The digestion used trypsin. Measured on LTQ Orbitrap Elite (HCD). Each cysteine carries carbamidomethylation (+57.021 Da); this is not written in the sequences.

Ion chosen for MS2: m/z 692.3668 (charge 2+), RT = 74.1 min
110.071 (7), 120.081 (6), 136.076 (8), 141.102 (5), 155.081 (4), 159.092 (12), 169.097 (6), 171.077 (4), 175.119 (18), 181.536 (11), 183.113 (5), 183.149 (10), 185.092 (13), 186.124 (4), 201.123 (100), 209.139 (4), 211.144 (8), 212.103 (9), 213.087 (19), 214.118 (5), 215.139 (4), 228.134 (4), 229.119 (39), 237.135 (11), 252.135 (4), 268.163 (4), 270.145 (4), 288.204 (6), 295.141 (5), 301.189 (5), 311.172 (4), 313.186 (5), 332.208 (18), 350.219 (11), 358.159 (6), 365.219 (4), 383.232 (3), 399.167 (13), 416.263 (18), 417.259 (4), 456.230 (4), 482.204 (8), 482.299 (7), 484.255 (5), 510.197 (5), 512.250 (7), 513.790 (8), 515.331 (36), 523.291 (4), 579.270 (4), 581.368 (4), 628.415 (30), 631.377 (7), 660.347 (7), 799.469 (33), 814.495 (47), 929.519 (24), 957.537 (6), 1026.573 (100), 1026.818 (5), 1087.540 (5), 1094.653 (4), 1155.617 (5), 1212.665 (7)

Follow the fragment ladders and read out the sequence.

Since the precursor at m/z 692.3668 has charge 2+, its neutral mass is 1382.719 Da.

Starting from water plus a proton (19.018), the y series reads from the C-terminus:
y1 175.119: +156.101 = R
y2 288.204: +113.085 = L/I
y3 416.263: +128.059 = Q
y4 515.331: +99.068 = V
y5 628.415: +113.084 = L/I
y6 814.495: +186.080 = W
y7 929.519: +115.024 = D
y8 1026.573: +97.054 = P
y9 1155.617: +129.044 = E
Delta mass, final y ion to intact peptide (MH+): 228.11 = a gap that could be D + L/I, or E + V, or M + P

With a proton (1.007) as the starting point, the b ladder from the N-terminus reads:
b2 229.119: +228.112 = a gap that could be D + L/I, or E + V, or M + P
b3 358.159: +129.040 = E

Combined: [228.112]EPDWLVQLR. These steps give only the mass of each gap. L stands for leucine or isoleucine, which have the same mass.

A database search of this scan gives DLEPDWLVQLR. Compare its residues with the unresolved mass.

Gap 228.112 -> DL (228.111)
The peptide's calculated mass is 1382.719 Da.

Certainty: 99%
Peak annotations: y1 175.119, y2 288.204, y3 416.263, y4 515.331, y5 628.415, y6 814.495, y7 929.519, y8 1026.573, y8^2 513.790, y9 1155.617, b2 229.119, b3 358.159, a2 201.123, internal PD-CO 185.092, internal PD 213.087, internal VQ 228.134, internal PDW 399.167, internal PDWL 512.250, imm. W 159.092